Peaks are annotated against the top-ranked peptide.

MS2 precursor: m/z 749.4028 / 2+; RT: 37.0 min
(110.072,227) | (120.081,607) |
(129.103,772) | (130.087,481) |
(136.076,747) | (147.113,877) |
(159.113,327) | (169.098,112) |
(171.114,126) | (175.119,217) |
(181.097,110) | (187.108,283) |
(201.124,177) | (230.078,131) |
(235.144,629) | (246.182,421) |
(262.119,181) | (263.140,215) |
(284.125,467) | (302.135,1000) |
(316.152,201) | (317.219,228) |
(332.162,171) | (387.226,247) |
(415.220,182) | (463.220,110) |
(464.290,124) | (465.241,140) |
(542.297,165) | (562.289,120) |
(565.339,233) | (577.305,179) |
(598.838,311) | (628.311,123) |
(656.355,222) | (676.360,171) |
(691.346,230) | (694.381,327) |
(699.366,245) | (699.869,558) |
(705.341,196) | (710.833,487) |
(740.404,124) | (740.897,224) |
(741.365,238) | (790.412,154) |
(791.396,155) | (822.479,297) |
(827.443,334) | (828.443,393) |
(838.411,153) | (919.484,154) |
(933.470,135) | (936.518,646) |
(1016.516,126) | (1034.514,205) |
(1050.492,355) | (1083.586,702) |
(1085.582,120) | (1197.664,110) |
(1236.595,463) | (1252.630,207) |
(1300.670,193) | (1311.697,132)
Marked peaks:
120.08,F immonium
129.10,y1-H2O
130.09,y1-NH3
147.11,y1
159.11,a2
169.10,b2-H2O
171.11,internal AV
187.11,b2
246.18,y2
262.12,internal FN
284.13,b3-H2O
302.14,b3
316.15,internal SDL
317.22,y3
387.23,a4
415.22,b4
463.22,internal SDLF
464.29,y4
542.30,y9^2
562.29,b5
565.34,y5
598.84,y10^2
656.36,y11^2
694.38,y6
699.87,y12^2
740.40,prec-H2O^2
822.48,y7
919.48,y8-NH3
933.47,b8
936.52,y8
1016.52,b9-H2O
1034.51,b9
1083.59,y9
1252.63,b11
1311.70,y11
Candidate: VSDLFNKETFAVK
Conf.: 99%
Runners-up: -
PTMs: none; Monoisotopic mass: 1496.7875 Da; Matched intensity: 61%; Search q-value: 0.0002; Order not fixed by the main ion series: none

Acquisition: Digestion enzyme: trypsin. Note that the data were acquired on Orbitrap Fusion Lumos with HCD fragmentation.